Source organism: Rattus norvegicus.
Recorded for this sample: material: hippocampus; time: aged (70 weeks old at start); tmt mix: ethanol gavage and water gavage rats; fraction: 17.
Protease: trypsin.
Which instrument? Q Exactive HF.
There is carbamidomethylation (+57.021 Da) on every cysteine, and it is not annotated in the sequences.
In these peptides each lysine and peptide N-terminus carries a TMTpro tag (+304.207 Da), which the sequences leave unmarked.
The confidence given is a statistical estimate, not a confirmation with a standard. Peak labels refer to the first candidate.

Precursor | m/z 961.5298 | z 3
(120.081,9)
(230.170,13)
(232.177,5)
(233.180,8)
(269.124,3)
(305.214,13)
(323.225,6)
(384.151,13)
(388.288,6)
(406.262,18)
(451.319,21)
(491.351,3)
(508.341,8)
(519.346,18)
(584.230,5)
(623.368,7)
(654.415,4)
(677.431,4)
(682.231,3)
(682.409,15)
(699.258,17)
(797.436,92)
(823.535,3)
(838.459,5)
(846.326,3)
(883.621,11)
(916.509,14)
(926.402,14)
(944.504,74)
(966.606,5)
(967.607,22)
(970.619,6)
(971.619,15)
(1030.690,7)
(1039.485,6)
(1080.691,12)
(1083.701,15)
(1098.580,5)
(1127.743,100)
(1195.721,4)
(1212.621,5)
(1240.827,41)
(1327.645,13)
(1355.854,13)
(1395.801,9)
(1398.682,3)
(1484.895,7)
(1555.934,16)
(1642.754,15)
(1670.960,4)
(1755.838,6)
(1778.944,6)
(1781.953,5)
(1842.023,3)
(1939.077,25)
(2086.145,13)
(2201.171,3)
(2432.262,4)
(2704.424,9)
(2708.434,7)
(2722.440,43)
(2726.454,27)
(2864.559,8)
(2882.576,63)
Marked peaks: imm. F (120.081), int. PGN (269.124), intact tag (305.214), int. PGND (384.151), b1 (406.262), y1 (451.319), a2 (491.351), b2 (519.346), int. PGNDAE (584.230), a3 (654.415), int. PFK (677.431), b3 (682.409), b4 (797.436), y2 (883.621), a5 (916.509), b5 (944.504), y3 (1030.690), b7 (1098.580), y4 (1127.743), b8 (1212.621), y5 (1240.827), b9 (1327.645), y6 (1355.854), b10 (1398.682), y7 (1484.895), y8 (1555.934), b12 (1642.754), y9 (1670.960), b13 (1755.838), y11 (1842.023), y12 (1939.077), y13 (2086.145), y14 (2201.171), b16 (2432.262), prec (2882.576)
Hits:
* TLYDFPGNDAEDLPFKK: 0.99
Modifications: only the fixed ones
Molecular formula: C115[13C]21H207N23[15N]6O38
Precursor error: -0.3 ppm
Bond coverage: 16 of 16
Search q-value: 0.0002
Protein: Crk-like protein (Crkl, Q5U2U2)
Location: 130-146
Protein's organism: Rattus norvegicus
Order taken from the database: none